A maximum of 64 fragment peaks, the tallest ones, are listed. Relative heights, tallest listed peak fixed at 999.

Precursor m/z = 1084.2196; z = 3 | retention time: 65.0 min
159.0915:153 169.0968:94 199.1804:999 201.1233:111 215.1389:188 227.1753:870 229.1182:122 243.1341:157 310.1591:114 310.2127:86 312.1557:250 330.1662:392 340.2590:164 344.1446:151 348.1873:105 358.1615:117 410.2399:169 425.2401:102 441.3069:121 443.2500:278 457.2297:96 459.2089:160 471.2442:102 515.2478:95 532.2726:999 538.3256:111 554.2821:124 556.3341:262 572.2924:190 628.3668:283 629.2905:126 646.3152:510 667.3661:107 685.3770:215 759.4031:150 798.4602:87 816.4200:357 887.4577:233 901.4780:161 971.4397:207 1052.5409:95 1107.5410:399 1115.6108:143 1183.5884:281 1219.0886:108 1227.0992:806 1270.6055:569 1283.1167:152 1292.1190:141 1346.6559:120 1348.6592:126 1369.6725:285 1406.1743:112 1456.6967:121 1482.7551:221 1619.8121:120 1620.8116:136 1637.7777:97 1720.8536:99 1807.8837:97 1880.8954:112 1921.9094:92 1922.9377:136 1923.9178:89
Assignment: LILTDLEPALQYC(+57.02)THLVYGYAGINPSSNK [very likely, 95%]
PTMs: carbamidomethylation on C13
Theoretical neutral mass: 3249.6380 Da
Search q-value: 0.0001
Observed mass: 3249.637 Da
Fragment assignments: 169.0968 [PA internal] | 199.1804 [a2+] | 201.1233 [DL-CO internal] | 215.1389 [LT internal] | 227.1753 [b2+] | 229.1182 [DL internal] | 243.1341 [LE internal] | 312.1557 [LTD-H2O internal] | 330.1662 [LTD internal] | 340.2590 [b3+] | 348.1873 [y3+] | 358.1615 [DLE internal] | 410.2399 [PALQ internal] | 441.3069 [b4+] | 443.2500 [ILTD internal] | 459.2089 [TDLE internal] | 515.2478 [y5-NH3+] | 532.2726 [y5+] | 538.3256 [b5-H2O+] | 556.3341 [b5+] | 629.2905 [y6-NH3+] | 646.3152 [y6+] | 759.4031 [y7+] | 798.4602 [b7+] | 816.4200 [y8+] | 887.4577 [y9+] | 1107.5410 [y11+] | 1227.0992 [y22++] | 1270.6055 [y12+] | 1283.1167 [y23-NH3++] | 1369.6725 [y13+] | 1482.7551 [y14+] | 1619.8121 [y15+] | 1620.8116 [y15+ 13C] | 1720.8536 [y16+] | 1880.8954 [y17+]

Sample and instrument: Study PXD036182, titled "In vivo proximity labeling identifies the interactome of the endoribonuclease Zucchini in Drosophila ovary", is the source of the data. Sample origin: Drosophila melanogaster. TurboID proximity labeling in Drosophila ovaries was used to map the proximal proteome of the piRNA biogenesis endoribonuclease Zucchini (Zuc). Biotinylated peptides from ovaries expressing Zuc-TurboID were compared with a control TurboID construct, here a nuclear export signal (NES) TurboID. enzyme=trypsin. The peptide ions were fragmented by HCD; the mass spectrometer was Orbitrap Eclipse.